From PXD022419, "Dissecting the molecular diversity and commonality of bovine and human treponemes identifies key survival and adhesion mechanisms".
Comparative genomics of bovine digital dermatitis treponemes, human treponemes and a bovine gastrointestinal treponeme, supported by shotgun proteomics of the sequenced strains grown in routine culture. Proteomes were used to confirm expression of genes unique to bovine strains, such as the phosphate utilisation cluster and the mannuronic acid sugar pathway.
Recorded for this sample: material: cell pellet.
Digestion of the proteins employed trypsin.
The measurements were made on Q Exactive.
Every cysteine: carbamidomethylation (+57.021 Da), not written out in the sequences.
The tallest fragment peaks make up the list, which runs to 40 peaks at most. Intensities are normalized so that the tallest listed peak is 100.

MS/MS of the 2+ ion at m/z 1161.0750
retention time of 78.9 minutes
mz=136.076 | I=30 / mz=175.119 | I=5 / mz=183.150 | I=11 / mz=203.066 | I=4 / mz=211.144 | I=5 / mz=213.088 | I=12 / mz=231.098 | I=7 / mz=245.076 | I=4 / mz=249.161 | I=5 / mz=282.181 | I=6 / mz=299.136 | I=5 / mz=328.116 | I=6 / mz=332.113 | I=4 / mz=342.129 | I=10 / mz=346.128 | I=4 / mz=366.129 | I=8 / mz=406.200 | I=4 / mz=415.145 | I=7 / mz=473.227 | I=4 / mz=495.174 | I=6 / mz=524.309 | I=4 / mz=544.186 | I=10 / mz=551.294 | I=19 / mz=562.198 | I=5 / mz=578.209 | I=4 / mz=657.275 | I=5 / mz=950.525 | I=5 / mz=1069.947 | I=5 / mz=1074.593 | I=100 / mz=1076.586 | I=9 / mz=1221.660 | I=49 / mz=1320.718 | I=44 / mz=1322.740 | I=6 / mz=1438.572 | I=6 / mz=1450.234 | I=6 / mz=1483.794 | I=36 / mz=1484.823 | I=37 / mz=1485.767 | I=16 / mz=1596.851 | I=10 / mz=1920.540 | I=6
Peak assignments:
m/z 175.12: y1
m/z 551.29: y4
m/z 1074.59: y9
m/z 1221.66: y10
m/z 1320.72: y11
m/z 1483.79: y12
m/z 366.13: b3
m/z 495.17: b4
m/z 578.21: b5-H2O
m/z 183.15: int. PI-CO
m/z 203.07: int. SD
m/z 211.14: int. PI
m/z 213.09: int. ET-H2O
m/z 231.10: int. ET
m/z 245.08: int. DE
m/z 282.18: int. PIA
m/z 406.20: int. EIY
m/z 473.23: int. ETEI
m/z 524.31: int. PIALE
m/z 136.08: imm Y
Peptide call: YSDETEIYVFPIALEVNYR (confidence 99%)
Modified residues: none; Calculated monoisotopic mass: 2320.1263 Da; Mass error: +3.9 ppm; Share of listed intensity explained: 69%; Order taken from the database: Y1-D3, T5-I7, P11-E15, V16-Y18